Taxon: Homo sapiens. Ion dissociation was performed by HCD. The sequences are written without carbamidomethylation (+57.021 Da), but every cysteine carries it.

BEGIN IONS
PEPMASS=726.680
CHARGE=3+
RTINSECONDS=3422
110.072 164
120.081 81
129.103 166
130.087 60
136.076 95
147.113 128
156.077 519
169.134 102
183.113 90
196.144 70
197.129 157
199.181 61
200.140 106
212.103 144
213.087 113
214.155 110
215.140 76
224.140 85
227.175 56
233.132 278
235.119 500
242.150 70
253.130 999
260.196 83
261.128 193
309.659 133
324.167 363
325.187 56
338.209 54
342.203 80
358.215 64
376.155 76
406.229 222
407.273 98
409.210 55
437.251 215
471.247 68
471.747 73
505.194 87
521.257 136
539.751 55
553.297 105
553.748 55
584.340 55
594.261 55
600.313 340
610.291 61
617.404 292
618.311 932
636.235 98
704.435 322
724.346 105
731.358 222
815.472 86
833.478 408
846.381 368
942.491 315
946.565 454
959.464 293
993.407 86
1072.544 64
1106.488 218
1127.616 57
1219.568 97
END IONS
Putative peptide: M[Oxidation]LDEMKDNLLLDMYLAPH
Probability correct: 99%
Mods: oxidation on M1 | Formula: C95H152N22O30S3 | Calculated mass: 2177.0207 Da | Matched intensity: 51% | Cleavages seen: 14 of 17 | Protein match: COP9 signalosome complex subunit 1 (GPS1, Q13098) | Position in protein: 344-361 | Taxon: Homo sapiens | Order not shown by the fragments: M1-L2, K6-N8
Annotated peaks: H immonium at 110.072 | Y immonium at 136.076 | y1 at 156.077 | b2-64 at 197.129 | int(LL-28) at 199.181 | int(LL) at 227.175 | a2 at 233.132 | y2-18 at 235.119 | y2 at 253.130 | b2 at 261.128 | y3 at 324.167 | int(LLD) at 342.203 | b3 at 376.155 | y4 at 437.251 | b4 at 505.194 | b9^2+ at 553.748 | y5 at 600.313 | b10^2+ at 610.291 | b5 at 636.235 | b12^2+ at 724.346 | y6 at 731.358 | y7 at 846.381 | y8 at 959.464 | b8 at 993.407 | y9 at 1072.544 | b9 at 1106.488 | b10 at 1219.568